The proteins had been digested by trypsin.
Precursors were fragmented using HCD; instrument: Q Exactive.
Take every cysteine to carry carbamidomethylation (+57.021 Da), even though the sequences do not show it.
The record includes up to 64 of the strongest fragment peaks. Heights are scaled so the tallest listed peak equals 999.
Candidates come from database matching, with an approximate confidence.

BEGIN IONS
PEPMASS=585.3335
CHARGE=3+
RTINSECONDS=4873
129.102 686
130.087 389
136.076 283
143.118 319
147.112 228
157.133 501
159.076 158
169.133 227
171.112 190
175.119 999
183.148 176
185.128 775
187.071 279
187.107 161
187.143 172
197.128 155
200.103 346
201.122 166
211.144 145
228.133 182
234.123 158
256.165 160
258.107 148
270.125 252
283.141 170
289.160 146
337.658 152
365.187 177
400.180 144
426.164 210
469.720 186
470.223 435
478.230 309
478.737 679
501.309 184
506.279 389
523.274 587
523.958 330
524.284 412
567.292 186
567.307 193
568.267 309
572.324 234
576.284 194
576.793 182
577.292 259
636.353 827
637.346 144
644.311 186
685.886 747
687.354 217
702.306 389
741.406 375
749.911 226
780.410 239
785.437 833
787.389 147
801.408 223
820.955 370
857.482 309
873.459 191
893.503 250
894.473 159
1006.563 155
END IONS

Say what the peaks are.
175.119 is y1 +R | 289.160 is y3 +GG | 523.274 is y5 +PH | 780.410 is y7 +EK | 893.503 is y8 +L | 572.324 is y10^2+ +HL | 636.353 is y12^2+ +GA | 685.886 is y13^2+ +V | 749.911 is y14^2+ +Q | 785.437 is y15^2+ +A | 523.958 is y15^3+ | 820.955 is y16^2+ +A | 185.128 is b2 +LA | 256.165 is b3 +A | 741.406 is y14-NH3^2+ | 157.133 is a2 | 228.133 is int(VGA)

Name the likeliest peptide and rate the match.
LAAQVGAHLLEKPHGGR
Assignment confidence: very strong
Runners-up: none